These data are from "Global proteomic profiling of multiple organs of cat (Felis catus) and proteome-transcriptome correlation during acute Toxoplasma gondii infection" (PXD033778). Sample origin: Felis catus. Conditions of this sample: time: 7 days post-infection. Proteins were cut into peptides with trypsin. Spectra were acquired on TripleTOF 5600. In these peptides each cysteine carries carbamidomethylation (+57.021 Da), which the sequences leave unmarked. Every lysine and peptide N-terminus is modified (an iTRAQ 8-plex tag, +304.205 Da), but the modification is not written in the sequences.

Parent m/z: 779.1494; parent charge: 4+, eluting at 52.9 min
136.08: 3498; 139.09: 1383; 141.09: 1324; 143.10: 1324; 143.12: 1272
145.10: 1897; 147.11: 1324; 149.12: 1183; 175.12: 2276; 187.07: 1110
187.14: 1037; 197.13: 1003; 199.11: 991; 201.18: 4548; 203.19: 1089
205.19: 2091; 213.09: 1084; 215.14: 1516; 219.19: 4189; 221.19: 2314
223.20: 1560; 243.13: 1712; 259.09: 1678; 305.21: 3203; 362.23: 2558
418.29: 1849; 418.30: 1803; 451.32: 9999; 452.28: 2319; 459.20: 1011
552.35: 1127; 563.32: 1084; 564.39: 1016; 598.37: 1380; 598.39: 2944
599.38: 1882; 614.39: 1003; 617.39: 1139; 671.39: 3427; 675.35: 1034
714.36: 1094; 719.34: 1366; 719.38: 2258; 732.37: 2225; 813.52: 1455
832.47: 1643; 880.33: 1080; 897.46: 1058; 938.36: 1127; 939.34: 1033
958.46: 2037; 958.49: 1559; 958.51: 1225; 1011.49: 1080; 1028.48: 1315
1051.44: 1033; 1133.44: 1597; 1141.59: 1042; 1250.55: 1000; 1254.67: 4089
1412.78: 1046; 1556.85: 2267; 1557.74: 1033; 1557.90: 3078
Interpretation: GPESGPEPTMEGDVLDTLEALGYK (confidence 90%)
Modifications: only the fixed ones
Chemical formula: C122[13C]14H217N31[15N]2O47S
Monoisotopic mass: 3112.5736 Da
Precursor error: -1.6 ppm
Share of listed intensity explained: 25%
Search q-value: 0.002
Source protein: Family with sequence similarity 98 member B (FAM98B, A0ABI7YTI6)
Protein's organism: Felis catus
Order not fixed by the main ion series: P2-S4, P6-E7, P8-L21
Interpreted peaks: 451.32 (y1) | 614.39 (y2) | 671.39 (y3) | 362.23 (b1) | 675.35 (b4) | 732.37 (b5) | 958.49 (b7) | 714.36 (b5-H2O) | 136.08 (imm(Y)) | 305.21 (whole tag)